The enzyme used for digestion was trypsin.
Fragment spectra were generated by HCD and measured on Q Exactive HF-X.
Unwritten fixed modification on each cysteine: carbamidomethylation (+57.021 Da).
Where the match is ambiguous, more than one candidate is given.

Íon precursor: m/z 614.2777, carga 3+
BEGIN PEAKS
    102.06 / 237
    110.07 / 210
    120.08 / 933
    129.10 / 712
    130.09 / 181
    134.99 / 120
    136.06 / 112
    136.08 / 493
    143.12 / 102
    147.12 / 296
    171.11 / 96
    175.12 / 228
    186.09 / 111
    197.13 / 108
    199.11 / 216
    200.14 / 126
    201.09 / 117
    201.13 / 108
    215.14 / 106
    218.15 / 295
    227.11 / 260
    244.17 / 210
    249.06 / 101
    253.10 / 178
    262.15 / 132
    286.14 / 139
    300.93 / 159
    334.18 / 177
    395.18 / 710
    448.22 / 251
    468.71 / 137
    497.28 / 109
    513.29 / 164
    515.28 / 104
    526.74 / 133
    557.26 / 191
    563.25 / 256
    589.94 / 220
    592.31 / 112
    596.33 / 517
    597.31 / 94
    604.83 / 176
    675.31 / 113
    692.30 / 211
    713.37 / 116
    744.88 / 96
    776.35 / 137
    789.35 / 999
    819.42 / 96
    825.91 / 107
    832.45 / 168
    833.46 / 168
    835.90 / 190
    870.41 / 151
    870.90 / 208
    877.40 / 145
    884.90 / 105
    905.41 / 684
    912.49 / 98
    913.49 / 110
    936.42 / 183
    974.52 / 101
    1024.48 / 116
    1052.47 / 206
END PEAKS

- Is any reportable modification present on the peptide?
  Modifications to report: none.

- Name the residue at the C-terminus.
  It is arginine (R).

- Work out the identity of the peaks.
  175.12: y1 +R
262.15: y2 +S
448.22: y4 +GE
563.25: y5 +D
692.30: y6 +E
789.35: y7 +P
395.18: y7(2+)
936.42: y8 +F
468.71: y8(2+)
515.28: b5
675.31: b6 +C
905.41: b8 +TE
1052.47: b9 +F
526.74: b9(2+)
877.40: a8
1024.48: a9
102.06: immonium E
120.08: immonium F

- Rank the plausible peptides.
  RPGGFCTEFPEDGESR (prob. 99%)

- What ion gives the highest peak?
  For m/z 789.35, the assignment is y7: the last 7 residues (PEDGESR), charge 1+.